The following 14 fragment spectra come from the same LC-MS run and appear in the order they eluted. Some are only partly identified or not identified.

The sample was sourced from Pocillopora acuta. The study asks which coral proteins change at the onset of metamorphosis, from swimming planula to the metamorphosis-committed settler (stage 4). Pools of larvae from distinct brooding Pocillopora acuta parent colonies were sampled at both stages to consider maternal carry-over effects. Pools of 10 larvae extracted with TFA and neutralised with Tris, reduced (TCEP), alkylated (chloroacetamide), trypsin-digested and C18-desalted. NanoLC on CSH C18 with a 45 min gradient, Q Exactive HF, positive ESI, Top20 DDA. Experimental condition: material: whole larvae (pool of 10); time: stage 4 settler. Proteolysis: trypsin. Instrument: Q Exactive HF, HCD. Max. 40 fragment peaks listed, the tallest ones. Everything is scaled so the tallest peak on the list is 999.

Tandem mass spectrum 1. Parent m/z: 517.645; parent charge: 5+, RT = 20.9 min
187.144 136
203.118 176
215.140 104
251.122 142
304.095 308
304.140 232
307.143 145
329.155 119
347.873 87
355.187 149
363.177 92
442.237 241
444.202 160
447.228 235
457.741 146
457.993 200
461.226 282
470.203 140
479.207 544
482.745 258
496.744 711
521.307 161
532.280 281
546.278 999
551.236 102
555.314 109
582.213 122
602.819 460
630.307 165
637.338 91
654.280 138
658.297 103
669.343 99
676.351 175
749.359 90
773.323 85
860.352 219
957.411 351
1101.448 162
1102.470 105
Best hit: LNQHHPGHAVIFMGSPSDVDHC[Carbamidomethyl]K with an M+1 precursor (0.99)
Chemical formula: C111H167N35O33S2
Theoretical neutral mass: 2582.1907 Da
Intensity explained: 57%
Peak assignments: y2 = 307.143, y3 = 444.202, y5 = 658.297, y6 = 773.323, y7 = 860.352, y8 = 957.411, y8 2+ = 479.207, y10 = 1101.448, y10 2+ = 551.236, b5 = 630.307, b8 2+ = 461.226, b9 2+ = 496.744, b10 2+ = 546.278, b11 2+ = 602.819, b12 2+ = 676.351, y8-H2O 2+ = 470.203, PGHA internal = 363.177

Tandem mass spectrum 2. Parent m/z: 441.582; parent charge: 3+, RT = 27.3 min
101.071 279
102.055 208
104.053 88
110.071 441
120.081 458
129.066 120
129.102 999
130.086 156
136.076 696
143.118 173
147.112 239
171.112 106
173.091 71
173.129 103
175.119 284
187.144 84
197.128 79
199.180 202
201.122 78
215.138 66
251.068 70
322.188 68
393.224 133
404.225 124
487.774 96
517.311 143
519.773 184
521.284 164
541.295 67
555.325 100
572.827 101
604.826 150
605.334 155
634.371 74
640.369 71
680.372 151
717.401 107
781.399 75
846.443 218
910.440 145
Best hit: IGLKEM[Oxidation]IQFAR with an M+1 precursor (0.99)
Chemical formula: C59H100N16O16S
Theoretical neutral mass: 1320.7224 Da
Intensity explained: 42%
Peak assignments: y1 = 175.119, y3 = 393.224, y4 = 521.284, y5 = 634.371, y6 = 781.399, y7 = 910.440, y8 2+ = 519.773, y10 2+ = 604.826, b2 = 171.112, y6-CH4SO = 717.401, y7-CH4SO = 846.443, y8-CH4SO 2+ = 487.774, y10-CH4SO 2+ = 572.827, a2 = 143.118, imm. Q = 101.071, imm. E = 102.055, imm. M = 104.053, imm. F = 120.081

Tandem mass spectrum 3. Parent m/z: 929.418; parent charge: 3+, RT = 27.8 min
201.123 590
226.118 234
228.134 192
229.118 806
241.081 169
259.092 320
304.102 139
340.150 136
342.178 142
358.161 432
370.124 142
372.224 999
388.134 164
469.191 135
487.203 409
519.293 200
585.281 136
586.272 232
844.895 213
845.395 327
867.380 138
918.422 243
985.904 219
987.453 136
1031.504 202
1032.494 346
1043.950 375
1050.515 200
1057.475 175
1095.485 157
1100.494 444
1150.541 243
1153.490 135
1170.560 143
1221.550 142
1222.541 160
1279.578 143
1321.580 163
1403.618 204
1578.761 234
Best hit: VEEEVIVQDNGDHTYSC[Carbamidomethyl]QYFPQK with an M+1 precursor (0.90)
Chemical formula: C121H177N31O43S
Theoretical neutral mass: 2784.2337 Da
Intensity explained: 63%
Peak assignments: y3 = 372.224, y4 = 519.293, y8 = 1057.475, y10 = 1321.580, y17 2+ = 1043.950, y18 2+ = 1100.494, b2 = 229.118, b3 = 358.161, b4 = 487.203, b5 = 586.272, y16-NH3 2+ = 985.904, b3-H2O = 340.150, b4-H2O = 469.191, a2 = 201.123, PQ internal = 226.118, VQ internal = 228.134, EE-H2O internal = 241.081, EE internal = 259.092, EEE-H2O internal = 370.124, EEE internal = 388.134

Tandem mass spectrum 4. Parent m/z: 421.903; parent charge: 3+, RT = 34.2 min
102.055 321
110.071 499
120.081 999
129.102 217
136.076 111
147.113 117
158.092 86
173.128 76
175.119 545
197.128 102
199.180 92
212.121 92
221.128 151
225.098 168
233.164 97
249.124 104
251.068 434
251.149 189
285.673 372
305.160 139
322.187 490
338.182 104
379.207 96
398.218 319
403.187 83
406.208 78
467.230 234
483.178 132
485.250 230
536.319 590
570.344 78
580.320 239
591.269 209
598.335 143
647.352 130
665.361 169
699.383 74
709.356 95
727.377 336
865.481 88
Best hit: FLHSLEITFR with an M+1 precursor (0.99)
Chemical formula: C60H91N15O15
Theoretical neutral mass: 1261.6819 Da
Intensity explained: 73%
Peak assignments: y1 = 175.119, y2 = 322.187, y3 2+ = 212.121, y4 = 536.319, y5 = 665.361, y7 = 865.481, b3 = 398.218, b4 = 485.250, b5 = 598.335, b6 = 727.377, y1-NH3 = 158.092, y2-NH3 = 305.160, y3-NH3 = 406.208, y5-H2O = 647.352, b5-H2O = 580.320, a2 = 233.164, a5 = 570.344, a6 = 699.383, TF-CO internal = 221.128, HS internal = 225.098, TF internal = 249.124, LH internal = 251.149, LHS internal = 338.182, imm. E = 102.055, imm. H = 110.071, imm. F = 120.081

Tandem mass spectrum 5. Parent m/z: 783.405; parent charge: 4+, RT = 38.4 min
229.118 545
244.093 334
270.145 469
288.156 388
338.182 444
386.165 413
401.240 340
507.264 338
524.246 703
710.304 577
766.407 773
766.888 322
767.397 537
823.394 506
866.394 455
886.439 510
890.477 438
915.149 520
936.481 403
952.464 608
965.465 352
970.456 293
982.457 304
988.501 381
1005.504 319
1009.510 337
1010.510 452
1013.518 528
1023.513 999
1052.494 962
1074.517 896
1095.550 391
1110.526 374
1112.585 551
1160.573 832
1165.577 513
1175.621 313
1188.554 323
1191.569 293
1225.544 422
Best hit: VGNDPVRFQVIDQQATSLHSLIADGEYR with an M+2 precursor (0.90)
Chemical formula: C136H214N40O45
Theoretical neutral mass: 3127.5687 Da
Intensity explained: 53%
Peak assignments: y2 = 338.182, y4 = 524.246, y6 = 710.304, y7 = 823.394, y8 = 936.481, y9 = 1023.513, y10 = 1160.573, y14 2+ = 766.888, y17 2+ = 952.464, y24 3+ = 915.149, y27 3+ = 1010.510, b4 = 386.165, b9 = 1013.518, b9 2+ = 507.264, b10 = 1112.585, y9-H2O = 1005.504, y16-NH3 2+ = 886.439, b10-NH3 = 1095.550, ID internal = 229.118, DQ internal = 244.093

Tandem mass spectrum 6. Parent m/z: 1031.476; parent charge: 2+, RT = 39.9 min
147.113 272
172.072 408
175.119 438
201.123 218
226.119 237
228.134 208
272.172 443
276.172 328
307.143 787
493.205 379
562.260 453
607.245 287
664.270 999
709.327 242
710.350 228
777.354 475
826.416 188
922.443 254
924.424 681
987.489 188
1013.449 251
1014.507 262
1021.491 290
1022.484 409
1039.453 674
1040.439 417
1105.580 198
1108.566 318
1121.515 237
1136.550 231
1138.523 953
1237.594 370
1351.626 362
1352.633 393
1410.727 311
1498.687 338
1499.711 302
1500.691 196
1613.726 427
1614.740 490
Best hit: GNFKDFNVVDFLGNGEC[Carbamidomethyl]K with an M+2 precursor (0.99)
Chemical formula: C91H134N24O29S
Theoretical neutral mass: 2058.9469 Da
Intensity explained: 67%
Peak assignments: y1 = 147.113, y2 = 307.143, y4 = 493.205, y5 = 607.245, y6 = 664.270, y7 = 777.354, y8 = 924.424, y9 = 1039.453, y10 = 1138.523, y11 = 1237.594, y12 = 1351.626, y13 = 1498.687, y14 = 1613.726, b2 = 172.072, b5 = 562.260, b6 = 709.327, b8 = 922.443, b9 = 1021.491, b10 = 1136.550, FK internal = 276.172, y12 M+1 = 1352.633, y14 M+1 = 1614.740

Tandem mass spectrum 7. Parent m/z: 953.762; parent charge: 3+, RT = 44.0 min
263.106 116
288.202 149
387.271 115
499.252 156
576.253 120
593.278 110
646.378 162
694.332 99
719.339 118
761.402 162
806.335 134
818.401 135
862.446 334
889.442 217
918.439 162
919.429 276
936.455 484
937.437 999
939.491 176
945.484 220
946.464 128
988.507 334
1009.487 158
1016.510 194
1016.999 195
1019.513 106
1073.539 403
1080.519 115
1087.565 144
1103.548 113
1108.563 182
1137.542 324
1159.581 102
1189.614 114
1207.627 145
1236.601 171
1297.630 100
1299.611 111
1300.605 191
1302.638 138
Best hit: DTEDDTLKSFFEQYGAM[Oxidation]TDC[Carbamidomethyl]VVIR with an M+3 precursor (0.85) / DTEDDTLKSFFEQ[Deamidated]YGAM[Oxidation]TDC[Carbamidomethyl]VVIR with an M+2 precursor (0.05)
Deamidation and a 13C precursor both add about 1 Da.
Chemical formula: C122H186N30O45S2
Theoretical neutral mass: 2855.2630 Da
Intensity explained: 32%
Peak assignments (first sequence): y2 = 288.202, y3 = 387.271, y5 = 646.378, y6 = 761.402, y7 = 862.446, y8 = 1009.487, y9 = 1080.519, y10 = 1137.542, y11 = 1300.605, y8-CH4SO = 945.484, y10-CH4SO = 1073.539, y11-CH4SO = 1236.601

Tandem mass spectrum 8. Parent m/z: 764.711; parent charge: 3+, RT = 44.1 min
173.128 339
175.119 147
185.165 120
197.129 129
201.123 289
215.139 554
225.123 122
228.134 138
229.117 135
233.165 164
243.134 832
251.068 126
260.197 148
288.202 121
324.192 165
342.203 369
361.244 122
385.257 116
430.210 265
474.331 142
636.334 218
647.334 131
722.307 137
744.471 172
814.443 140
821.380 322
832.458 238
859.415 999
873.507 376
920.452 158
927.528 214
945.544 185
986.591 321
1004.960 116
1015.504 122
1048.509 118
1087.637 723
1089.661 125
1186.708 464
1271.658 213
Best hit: SPDFFQVVQLDGVPDNVGTEK with an M+1 precursor (0.90)
Chemical formula: C102H155N25O35
Theoretical neutral mass: 2290.1117 Da
Intensity explained: 22%
Peak assignments: y6 = 647.334, y8 = 859.415, y8 2+ = 430.210, y10 = 1015.504, b6 = 722.307, b7 = 821.380, b8 = 920.452, b9 = 1048.509

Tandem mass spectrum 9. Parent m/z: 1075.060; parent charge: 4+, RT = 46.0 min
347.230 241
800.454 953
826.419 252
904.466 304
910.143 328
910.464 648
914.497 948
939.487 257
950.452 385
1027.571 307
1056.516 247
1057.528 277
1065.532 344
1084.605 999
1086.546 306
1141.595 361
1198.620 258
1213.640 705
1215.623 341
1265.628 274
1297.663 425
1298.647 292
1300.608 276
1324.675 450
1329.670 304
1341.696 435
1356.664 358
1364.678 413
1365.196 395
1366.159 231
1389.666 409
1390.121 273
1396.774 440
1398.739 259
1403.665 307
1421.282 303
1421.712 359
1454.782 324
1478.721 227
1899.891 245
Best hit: LTGTPSIHLMFVVKPSEN[Deamidated]VTEM[Oxidation]TQALLQEGINPDQLTVK with an M+1 precursor (0.90)
Chemical formula: C189H311N47O62S2
Theoretical neutral mass: 4295.2069 Da
Intensity explained: 57%
Peak assignments: y3 = 347.230, y7 = 800.454, y8 = 914.497, y9 = 1027.571, y10 = 1084.605, y11 = 1213.640, y12 = 1341.696, y13 = 1454.782, b11 = 1198.620, b13 = 1396.774, b21 2+ = 1141.595, b23 2+ = 1265.628, b24 2+ = 1329.670, b25 2+ = 1365.196, b25 3+ = 910.464, b26 2+ = 1421.712, y12-NH3 = 1324.675, b25-NH3 2+ = 1356.664

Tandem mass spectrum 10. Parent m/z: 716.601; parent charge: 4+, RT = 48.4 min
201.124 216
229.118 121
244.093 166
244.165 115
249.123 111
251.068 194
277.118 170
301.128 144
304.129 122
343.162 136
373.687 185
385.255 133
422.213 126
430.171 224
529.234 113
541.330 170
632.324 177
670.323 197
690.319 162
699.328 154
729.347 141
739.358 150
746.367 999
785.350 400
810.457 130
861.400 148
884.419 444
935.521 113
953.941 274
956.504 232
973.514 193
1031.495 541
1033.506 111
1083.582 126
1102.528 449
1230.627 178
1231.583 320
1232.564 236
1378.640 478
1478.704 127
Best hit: TKDSTVNPIWNEVFEAFVDNSHGQK with an M+1 precursor (0.98)
Chemical formula: C127H188N34O42
Theoretical neutral mass: 2861.3620 Da
Intensity explained: 68%
Peak assignments: y6 = 670.323, y7 = 785.350, y8 = 884.419, y9 = 1031.495, y10 = 1102.528, y12 = 1378.640, y13 2+ = 739.358, y16 2+ = 953.941, b6 = 632.324, b7 = 746.367, b7 2+ = 373.687, b8 2+ = 422.213, b9 = 956.504, b7-NH3 = 729.347, TV internal = 201.124, EV internal = 229.118, NE internal = 244.093, FE-CO internal = 249.123, FE internal = 277.118, WN internal = 301.128, NEV internal = 343.162, WNE internal = 430.171

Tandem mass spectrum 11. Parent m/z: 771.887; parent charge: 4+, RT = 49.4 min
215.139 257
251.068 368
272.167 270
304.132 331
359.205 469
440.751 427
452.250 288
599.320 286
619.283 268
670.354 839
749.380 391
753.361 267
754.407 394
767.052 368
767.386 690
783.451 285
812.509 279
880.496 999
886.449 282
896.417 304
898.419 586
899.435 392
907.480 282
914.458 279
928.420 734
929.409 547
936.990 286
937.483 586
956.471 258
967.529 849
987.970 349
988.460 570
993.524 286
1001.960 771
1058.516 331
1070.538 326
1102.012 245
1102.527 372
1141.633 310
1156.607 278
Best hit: APDLTERDPQREM[Oxidation]WNFLSPIAFFASK with an M+2 precursor (0.75) / APDLTERDPQREMW[Oxidation]NFLSPIAFFASK with an M+2 precursor (0.10) / another sequence or form (0.15)
Positional isomers that this scan does not fully resolve.
Peak assignments (first sequence): y4 = 452.250, y5 = 599.320, y6 = 670.354, y7 = 783.451, y8 = 880.496, y8 2+ = 440.751, y9 = 967.529, y19 3+ = 767.386, b8 = 898.419, b15 2+ = 928.420, b15 3+ = 619.283, b16 2+ = 1001.960, b17 2+ = 1058.516, b18 2+ = 1102.012, LT internal = 215.139

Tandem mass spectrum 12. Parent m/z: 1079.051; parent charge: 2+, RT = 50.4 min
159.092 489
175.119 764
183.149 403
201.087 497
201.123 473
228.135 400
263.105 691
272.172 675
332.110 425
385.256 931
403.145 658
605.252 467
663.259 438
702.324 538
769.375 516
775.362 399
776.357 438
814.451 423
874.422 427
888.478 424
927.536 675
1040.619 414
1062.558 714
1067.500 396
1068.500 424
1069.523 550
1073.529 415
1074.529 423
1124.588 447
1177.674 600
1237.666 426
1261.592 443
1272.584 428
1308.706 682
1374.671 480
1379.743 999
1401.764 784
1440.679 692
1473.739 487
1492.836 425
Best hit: EAFDEAIAALELLSEDKYK with an M+2 precursor (0.90)
Chemical formula: C97H151N21O34
Theoretical neutral mass: 2154.0732 Da
Intensity explained: 30%
Peak assignments: y6 = 769.375, y9 = 1124.588, y10 = 1237.666, y11 = 1308.706, y12 = 1379.743, y13 = 1492.836, b2 = 201.087, b6 = 663.259, b7 = 776.357, b14 = 1473.739, p-NH3 2+ = 1069.523, SED internal = 332.110

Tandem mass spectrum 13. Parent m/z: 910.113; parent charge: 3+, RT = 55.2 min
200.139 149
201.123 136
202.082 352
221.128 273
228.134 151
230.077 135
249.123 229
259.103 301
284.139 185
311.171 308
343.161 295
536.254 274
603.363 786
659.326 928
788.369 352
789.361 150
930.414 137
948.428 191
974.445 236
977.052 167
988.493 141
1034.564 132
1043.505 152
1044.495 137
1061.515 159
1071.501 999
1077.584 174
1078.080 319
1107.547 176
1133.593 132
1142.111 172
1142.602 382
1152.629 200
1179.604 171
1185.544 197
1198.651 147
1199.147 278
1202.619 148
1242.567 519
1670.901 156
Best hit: DNC[Carbamidomethyl]FGANYIYELLTEGYGLSGLKK with an M+3 precursor (0.55) / another sequence or form (0.45)
Peak assignments: y11 = 1152.629, y15 = 1670.901, b2 = 230.077, y10-NH3 = 1034.564, a2 = 202.082

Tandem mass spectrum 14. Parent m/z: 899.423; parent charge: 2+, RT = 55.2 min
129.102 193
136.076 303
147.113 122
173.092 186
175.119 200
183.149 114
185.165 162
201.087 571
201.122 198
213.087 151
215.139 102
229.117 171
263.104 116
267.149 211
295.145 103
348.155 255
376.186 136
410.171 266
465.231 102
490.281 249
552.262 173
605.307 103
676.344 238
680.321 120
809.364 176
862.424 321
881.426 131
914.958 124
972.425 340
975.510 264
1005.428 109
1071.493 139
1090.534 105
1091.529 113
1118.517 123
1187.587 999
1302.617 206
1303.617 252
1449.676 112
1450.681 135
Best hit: AEFFDPDLWADMLAR with an M+1 precursor (0.99)
Chemical formula: C83H117N19O24S
Theoretical neutral mass: 1795.8240 Da
Intensity explained: 67%
Peak assignments: y1 = 175.119, y4 = 490.281, y5 = 605.307, y6 = 676.344, y7 = 862.424, y8 = 975.510, y9 = 1090.534, y10 = 1187.587, y11 = 1302.617, y12 = 1449.676, b2 = 201.087, b3 = 348.155, a2 = 173.092, DL-CO internal = 201.122, DP internal = 213.087, DL internal = 229.117, FD internal = 263.104, FF-CO internal = 267.149, FF internal = 295.145, FFD internal = 410.171, y9 M+1 = 1091.529, y11 M+1 = 1303.617, y12 M+1 = 1450.681